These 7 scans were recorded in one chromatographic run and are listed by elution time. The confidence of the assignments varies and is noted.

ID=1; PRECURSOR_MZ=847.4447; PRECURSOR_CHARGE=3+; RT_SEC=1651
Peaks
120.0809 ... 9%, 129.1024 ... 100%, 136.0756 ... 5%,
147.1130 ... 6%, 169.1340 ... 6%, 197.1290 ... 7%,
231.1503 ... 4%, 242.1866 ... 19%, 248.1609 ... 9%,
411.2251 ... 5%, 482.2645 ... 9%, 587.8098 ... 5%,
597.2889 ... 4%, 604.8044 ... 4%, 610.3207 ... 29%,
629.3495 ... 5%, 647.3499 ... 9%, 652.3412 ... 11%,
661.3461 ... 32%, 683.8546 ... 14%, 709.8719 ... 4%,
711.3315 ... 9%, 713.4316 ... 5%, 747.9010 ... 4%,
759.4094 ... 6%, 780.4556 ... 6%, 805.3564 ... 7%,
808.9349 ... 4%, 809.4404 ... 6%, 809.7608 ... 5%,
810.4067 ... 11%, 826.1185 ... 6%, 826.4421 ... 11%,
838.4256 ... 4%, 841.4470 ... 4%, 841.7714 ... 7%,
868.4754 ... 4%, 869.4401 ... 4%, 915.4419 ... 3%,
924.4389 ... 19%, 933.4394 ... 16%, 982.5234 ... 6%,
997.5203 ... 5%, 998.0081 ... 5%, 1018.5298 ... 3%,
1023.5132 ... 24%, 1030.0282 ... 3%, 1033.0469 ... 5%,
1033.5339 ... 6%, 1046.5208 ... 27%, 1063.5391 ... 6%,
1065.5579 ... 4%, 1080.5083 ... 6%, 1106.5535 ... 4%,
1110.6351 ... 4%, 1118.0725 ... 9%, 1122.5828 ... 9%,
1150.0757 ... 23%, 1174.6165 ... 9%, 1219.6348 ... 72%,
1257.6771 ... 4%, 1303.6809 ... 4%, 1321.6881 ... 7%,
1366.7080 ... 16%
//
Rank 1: LKSM[Oxidation]AEEGALKFPVVNVNDAYTK, high, 99%
PTMs: oxidation on M4
Molecular formula: C113H182N28O36S
Protein's organism: Methanococcus maripaludis
Order not shown by the fragments: L1-K2, M4-A5, G8-A9
Matched peaks:
- 120.0809: Imm-F
- 129.1024: y1-18
- 136.0756: Imm-Y
- 147.1130: y1
- 169.1340: internal-PV-28
- 197.1290: internal-PV
- 242.1866: b2
- 248.1609: y2
- 411.2251: y3
- 482.2645: y4
- 587.8098: b11(2+)
- 597.2889: y5
- 610.3207: y11(2+)
- 652.3412: b12-18(2+)
- 661.3461: b12(2+)
- 683.8546: y12(2+)
- 709.8719: b13(2+)
- 711.3315: y6
- 747.9010: y13(2+)
- 759.4094: b14(2+)
- 808.9349: b15(2+)
- 809.4404: b15(2+) 13C
- 810.4067: y7
- 841.4470: parent-18(3+)
- 841.7714: parent-17(3+)
- 868.4754: y16(2+)
- 869.4401: b9-64
- 924.4389: y8
- 933.4394: b9
- 982.5234: b10-64
- 997.5203: y18(2+)
- 1018.5298: a10
- 1023.5132: y9
- 1030.0282: b19(2+)
- 1046.5208: b10
- 1065.5579: b20(2+)
- 1106.5535: y20(2+)
- 1118.0725: y21-64(2+)
- 1122.5828: y10
- 1150.0757: y21(2+)
- 1174.6165: b11
- 1219.6348: y11
- 1303.6809: b12-18
- 1321.6881: b12
- 1366.7080: y12

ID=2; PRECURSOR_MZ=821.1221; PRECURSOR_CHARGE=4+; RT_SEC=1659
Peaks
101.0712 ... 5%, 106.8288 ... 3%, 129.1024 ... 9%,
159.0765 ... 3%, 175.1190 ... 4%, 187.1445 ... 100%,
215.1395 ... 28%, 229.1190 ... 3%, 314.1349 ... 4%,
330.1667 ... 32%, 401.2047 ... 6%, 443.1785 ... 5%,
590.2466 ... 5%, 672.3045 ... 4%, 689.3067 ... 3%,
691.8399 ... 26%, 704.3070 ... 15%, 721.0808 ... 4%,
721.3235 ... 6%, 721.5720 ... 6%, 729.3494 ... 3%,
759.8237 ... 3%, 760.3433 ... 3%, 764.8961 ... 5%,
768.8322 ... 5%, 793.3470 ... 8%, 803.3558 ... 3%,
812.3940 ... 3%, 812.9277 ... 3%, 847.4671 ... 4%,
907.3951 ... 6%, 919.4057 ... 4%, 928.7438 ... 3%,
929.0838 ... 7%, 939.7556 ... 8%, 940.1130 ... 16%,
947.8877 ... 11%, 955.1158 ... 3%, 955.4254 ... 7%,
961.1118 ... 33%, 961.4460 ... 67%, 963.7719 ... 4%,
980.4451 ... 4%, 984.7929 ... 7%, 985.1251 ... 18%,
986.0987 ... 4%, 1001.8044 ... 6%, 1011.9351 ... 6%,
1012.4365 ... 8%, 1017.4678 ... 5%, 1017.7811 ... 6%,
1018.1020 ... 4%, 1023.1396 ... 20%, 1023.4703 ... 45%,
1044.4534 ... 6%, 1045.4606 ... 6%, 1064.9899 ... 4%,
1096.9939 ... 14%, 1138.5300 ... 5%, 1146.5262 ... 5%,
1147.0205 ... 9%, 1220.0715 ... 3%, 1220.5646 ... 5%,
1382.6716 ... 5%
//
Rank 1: TLDAPTDEFVGLKGGEDEPHEHNPM[Oxidation]MGWR, low, 55%; or TLDAPTDEFVGLKGGEDEPHEHNPMM[Oxidation]GWR, low, 45%
Too few site-determining ions to place the modification firmly.
Protein's organism: Methanococcus maripaludis
Matched peaks under the best match:
- 175.1190: y1
- 187.1445: a2
- 215.1395: b2
- 229.1190: internal-LD
- 314.1349: internal-PTD
- 330.1667: b3
- 401.2047: b4
- 443.1785: internal-PTDE
- 590.2466: internal-PTDEF
- 672.3045: y11-64(2+)
- 704.3070: y11(2+)
- 729.3494: y6-64
- 759.8237: y12-18(2+)
- 768.8322: y12(2+)
- 793.3470: y6
- 907.3951: y7
- 928.7438: y24(3+)
- 929.0838: y24(3+) 13C
- 947.8877: y16(2+)
- 955.4254: b26(3+)
- 961.1118: y25(3+)
- 961.4460: y25(3+) 13C
- 1011.9351: y17(2+)
- 1012.4365: y17(2+) 13C
- 1044.4534: y8
- 1045.4606: y8 13C
- 1064.9899: y19-64(2+)
- 1096.9939: y19(2+)
- 1146.5262: b11
- 1220.0715: y21(2+)
- 1220.5646: y21(2+) 13C

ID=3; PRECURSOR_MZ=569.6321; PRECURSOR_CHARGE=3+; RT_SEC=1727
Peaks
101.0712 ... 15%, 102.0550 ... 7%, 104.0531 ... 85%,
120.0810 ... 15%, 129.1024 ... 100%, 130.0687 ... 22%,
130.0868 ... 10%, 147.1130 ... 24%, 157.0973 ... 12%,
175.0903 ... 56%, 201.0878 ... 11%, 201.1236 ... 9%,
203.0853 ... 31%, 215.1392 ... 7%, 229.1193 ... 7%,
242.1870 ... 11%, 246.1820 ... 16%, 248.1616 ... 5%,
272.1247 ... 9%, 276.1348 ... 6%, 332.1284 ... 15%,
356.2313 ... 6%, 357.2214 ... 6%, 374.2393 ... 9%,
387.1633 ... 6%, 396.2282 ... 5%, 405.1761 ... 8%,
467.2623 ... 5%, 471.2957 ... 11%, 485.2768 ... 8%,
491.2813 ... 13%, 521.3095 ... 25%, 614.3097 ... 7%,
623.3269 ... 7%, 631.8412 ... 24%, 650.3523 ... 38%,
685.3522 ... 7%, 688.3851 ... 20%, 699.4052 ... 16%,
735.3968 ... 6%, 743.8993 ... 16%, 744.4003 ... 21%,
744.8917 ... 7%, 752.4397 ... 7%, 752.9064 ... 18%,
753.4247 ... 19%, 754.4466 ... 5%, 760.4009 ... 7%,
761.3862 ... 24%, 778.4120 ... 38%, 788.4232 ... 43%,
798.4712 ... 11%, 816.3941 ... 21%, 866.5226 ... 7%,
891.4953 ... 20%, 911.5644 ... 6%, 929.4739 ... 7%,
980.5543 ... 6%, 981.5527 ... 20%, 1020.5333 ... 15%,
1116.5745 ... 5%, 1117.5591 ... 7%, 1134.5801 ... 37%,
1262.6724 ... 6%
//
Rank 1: MAELKNELQEFQVK, high, 99%
PTMs: none
Molecular formula: C75H123N19O24S
Protein's organism: Methanococcus maripaludis
Order not shown by the fragments: none
Matched peaks:
- 101.0712: Imm-Q
- 102.0550: Imm-E
- 104.0531: Imm-M
- 120.0810: Imm-F
- 129.1024: y1-18
- 130.0868: y1-17
- 147.1130: y1
- 175.0903: a2
- 201.0878: internal-AE
- 203.0853: b2
- 242.1870: internal-LK
- 246.1820: y2
- 276.1348: internal-FQ
- 332.1284: b3
- 356.2313: y3-18
- 374.2393: y3
- 405.1761: internal-QEF
- 485.2768: internal-ELKN
- 521.3095: y4
- 623.3269: y10-17(2+)
- 631.8412: y10(2+)
- 650.3523: y5
- 688.3851: y11(2+)
- 743.8993: y12-18(2+)
- 744.4003: y12-18(2+) 13C
- 752.9064: y12(2+)
- 760.4009: y6-18
- 761.3862: y6-17
- 778.4120: y6
- 788.4232: y13(2+)
- 816.3941: b7
- 891.4953: y7
- 929.4739: b8
- 1020.5333: y8
- 1116.5745: y9-18
- 1117.5591: y9-17
- 1134.5801: y9
- 1262.6724: y10
Probably mixed in: EVLVEVPNIK, charge 2, m/z 570.34; its peaks: b2 229.1193, y4 471.2957, y6 699.4052, y7 798.4712, y8 911.5644

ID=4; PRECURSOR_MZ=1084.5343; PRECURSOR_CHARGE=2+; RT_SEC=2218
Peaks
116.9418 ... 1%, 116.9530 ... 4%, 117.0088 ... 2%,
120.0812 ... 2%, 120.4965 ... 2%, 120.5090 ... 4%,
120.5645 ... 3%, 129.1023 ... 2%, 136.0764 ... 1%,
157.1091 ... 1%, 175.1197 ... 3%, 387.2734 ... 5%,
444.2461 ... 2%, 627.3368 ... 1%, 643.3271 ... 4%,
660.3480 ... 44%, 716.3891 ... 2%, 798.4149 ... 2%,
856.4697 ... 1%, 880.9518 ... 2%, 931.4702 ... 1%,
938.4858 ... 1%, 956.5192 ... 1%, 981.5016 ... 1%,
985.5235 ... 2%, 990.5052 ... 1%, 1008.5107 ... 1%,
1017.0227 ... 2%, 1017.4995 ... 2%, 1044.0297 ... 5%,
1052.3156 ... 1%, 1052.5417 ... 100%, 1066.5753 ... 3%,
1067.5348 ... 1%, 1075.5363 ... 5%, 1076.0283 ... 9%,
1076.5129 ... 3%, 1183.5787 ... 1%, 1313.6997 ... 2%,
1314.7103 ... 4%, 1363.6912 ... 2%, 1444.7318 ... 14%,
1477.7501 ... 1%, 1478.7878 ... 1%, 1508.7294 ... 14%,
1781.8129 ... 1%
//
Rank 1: RQFLDPVEMAM[Oxidation]FNADVIR, medium, 70%; or RQFLDPVEM[Oxidation]AMFNADVIR, very low, 20%
Too few site-determining ions to place the modification firmly.
Protein's organism: Methanococcus maripaludis
Matched peaks under the best match:
- 120.0812: Imm-F
- 157.1091: y1-18
- 175.1197: y1
- 387.2734: y3
- 643.3271: b5-17
- 660.3480: b5
- 856.4697: b7
- 981.5016: y8
- 985.5235: b8
- 1052.5417: y9
- 1075.5363: parent-18(2+)
- 1076.0283: parent-17(2+)
- 1183.5787: y10
- 1444.7318: y13-64
- 1508.7294: y13
- 1781.8129: b15

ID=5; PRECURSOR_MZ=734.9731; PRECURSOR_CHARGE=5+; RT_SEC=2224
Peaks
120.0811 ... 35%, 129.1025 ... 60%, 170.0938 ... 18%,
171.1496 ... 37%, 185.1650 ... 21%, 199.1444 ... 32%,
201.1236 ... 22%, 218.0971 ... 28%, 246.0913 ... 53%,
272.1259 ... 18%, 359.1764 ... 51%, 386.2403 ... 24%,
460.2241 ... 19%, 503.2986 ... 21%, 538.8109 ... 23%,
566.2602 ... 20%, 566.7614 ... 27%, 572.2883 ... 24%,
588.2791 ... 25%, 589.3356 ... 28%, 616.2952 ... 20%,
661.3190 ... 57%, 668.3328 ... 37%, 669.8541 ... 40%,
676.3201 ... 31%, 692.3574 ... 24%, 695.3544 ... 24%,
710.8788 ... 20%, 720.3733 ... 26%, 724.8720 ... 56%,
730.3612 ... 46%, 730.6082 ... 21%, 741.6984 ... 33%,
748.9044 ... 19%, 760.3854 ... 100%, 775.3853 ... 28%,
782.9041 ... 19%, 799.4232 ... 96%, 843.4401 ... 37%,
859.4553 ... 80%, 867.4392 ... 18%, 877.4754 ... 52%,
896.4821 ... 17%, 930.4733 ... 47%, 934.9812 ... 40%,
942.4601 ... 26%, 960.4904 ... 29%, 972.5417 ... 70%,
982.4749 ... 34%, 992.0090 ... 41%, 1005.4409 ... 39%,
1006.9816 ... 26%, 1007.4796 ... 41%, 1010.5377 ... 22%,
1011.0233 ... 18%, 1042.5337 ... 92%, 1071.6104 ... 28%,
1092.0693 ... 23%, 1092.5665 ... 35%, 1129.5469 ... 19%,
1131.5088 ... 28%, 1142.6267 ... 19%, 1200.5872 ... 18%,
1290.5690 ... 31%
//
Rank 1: GMDKMLVDDLGDVVVTNDGVTILREM[Oxidation]SVEHPAAK, fairly high, 90%
PTMs: oxidation on M26
Molecular formula: C155H260N42O54S3
Order not shown by the fragments: G1-L6, L10-G11, G19-V20, L23-H30, P31-K34
Matched peaks:
- 129.1025: y1-18
- 201.1236: y2-17
- 272.1259: internal-GDV
- 386.2403: y4
- 588.2791: b11(2+)
- 676.3201: b6
- 692.3574: y12(2+)
- 695.3544: y19(3+)
- 748.9044: y13(2+)
- 775.3853: b7
- 799.4232: y14(2+)
- 877.4754: y16(2+)
- 934.9812: y17(2+)
- 992.0090: y18(2+)
- 1005.4409: b9
- 1042.5337: y19(2+)
- 1092.0693: y20(2+)
- 1092.5665: y20(2+) 13C
- 1290.5690: b12
Probably mixed in: NMITGASQADAAVLVVNVDDAK, charge 3, m/z 734.71; its peaks: b2 246.0913, b3 359.1764, b4 460.2241, y6 661.3190, y7 760.3854, y8 859.4553, y9 972.5417, y10 1071.6104, b12 1131.5088

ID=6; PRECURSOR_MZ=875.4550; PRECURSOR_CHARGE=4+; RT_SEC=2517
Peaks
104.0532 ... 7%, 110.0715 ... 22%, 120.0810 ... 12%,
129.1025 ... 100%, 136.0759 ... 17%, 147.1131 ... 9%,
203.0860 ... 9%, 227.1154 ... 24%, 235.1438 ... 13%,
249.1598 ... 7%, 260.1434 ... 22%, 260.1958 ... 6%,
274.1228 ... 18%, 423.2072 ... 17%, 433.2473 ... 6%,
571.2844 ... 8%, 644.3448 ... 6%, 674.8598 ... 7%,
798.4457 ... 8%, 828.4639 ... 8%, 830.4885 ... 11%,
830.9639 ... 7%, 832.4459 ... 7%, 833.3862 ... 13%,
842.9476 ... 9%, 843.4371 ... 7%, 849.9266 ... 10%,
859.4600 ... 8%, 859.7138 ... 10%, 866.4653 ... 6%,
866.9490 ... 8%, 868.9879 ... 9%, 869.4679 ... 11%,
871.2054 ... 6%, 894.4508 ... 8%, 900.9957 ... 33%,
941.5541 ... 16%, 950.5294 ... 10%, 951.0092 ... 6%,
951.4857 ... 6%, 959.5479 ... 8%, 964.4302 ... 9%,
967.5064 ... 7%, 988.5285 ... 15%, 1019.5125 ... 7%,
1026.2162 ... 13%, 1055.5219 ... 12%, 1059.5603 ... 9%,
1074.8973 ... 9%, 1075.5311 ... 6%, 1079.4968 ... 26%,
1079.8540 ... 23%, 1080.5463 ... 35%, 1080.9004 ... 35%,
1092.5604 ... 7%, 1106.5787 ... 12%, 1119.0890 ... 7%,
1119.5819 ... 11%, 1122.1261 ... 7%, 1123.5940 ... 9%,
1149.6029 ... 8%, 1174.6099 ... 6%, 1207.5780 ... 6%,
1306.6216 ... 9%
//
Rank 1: MKYLTDDEFINTKVPEIINKM[Oxidation]ESELGALIK, fairly high, 90%
PTMs: oxidation on M21
Molecular formula: C156H256N36O50S2
Protein's organism: Methanococcus maripaludis
Order not shown by the fragments: M1-K2, T5-I10, N11-K13, P15-I17, N19-K20, S23-L28
Matched peaks:
- 104.0532: Imm-M
- 120.0810: Imm-F
- 129.1025: y1-18
- 136.0759: Imm-Y
- 147.1131: y1
- 260.1434: b2
- 260.1958: y2
- 423.2072: b3
- 674.8598: y12(2+)
- 830.4885: y8
- 849.9266: b14(2+)
- 859.4600: parent-64(4+)
- 859.7138: parent-64(4+) 13C
- 871.2054: parent-17(4+)
- 900.9957: y16(2+)
- 950.5294: y17(2+)
- 959.5479: y9
- 988.5285: y26(3+)
- 1019.5125: b17(2+)
- 1026.2162: y27(3+)
- 1080.5463: b28(3+)
- 1106.5787: y10
- 1122.1261: y20(2+)

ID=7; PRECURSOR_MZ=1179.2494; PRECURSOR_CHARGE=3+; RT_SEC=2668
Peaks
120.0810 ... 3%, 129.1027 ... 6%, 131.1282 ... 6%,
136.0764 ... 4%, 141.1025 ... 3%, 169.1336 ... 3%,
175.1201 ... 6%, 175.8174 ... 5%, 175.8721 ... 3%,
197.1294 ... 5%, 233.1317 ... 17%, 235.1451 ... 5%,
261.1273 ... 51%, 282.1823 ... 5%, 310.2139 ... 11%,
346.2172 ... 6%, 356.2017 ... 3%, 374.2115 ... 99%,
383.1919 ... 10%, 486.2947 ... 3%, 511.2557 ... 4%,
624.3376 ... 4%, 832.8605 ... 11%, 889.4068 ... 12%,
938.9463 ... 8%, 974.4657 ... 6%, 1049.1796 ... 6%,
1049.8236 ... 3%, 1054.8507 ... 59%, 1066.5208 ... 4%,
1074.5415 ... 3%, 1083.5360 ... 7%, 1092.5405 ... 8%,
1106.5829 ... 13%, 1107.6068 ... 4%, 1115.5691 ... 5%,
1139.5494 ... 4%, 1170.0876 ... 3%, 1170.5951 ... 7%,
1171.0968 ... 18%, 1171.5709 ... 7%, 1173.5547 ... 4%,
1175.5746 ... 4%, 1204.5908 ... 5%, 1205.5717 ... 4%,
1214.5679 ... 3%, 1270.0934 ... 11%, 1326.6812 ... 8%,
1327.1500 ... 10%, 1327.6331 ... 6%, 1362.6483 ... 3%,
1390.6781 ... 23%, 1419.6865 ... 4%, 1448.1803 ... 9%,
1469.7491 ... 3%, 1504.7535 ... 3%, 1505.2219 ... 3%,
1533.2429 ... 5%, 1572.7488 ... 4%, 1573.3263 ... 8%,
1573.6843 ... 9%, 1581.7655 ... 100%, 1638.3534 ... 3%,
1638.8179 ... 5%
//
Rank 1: M[Oxidation]LIPGLDGAIMEMNVGEERELDLTAENAFGKR, fairly high, 90%
PTMs: oxidation on M1
Molecular formula: C150H247N41O51S3
Protein's organism: Methanococcus maripaludis
Order not shown by the fragments: M1-L2, G8-I10, E12-M13, N14-D22, L23-K31
Matched peaks:
- 120.0810: Imm-F
- 175.1201: y1
- 197.1294: b2-64
- 233.1317: a2
- 261.1273: b2
- 310.2139: b3-64
- 346.2172: a3
- 356.2017: b3-18
- 374.2115: b3
- 383.1919: internal-PGLD
- 511.2557: internal-PGLDGA
- 1054.8507: y29(3+)
- 1074.5415: y19(2+)
- 1092.5405: y30(3+)
- 1106.5829: y10
- 1173.5547: parent-17(3+)
- 1204.5908: y21(2+)
- 1270.0934: y22(2+)
- 1390.6781: y25(2+)
- 1448.1803: y26(2+)
- 1504.7535: y27(2+)
- 1533.2429: y28(2+)
- 1572.7488: y29-18(2+)
- 1581.7655: y29(2+)

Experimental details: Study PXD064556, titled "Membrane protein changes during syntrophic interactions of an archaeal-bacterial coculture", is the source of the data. Species in the dataset: Nitratidesulfovibrio vulgaris str. Hildenborough and Methanococcus maripaludis S2. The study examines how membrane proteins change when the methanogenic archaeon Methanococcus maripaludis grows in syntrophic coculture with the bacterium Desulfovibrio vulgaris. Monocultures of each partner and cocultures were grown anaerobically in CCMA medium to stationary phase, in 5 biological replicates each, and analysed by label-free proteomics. Experimental condition: treatment: monoculture; material: whole cells; medium: CCMA medium, anaerobic, 37 °C; time: stationary phase. Protease used: trypsin. The fragmentation method was HCD, and the measurements were made on Orbitrap Exploris 480.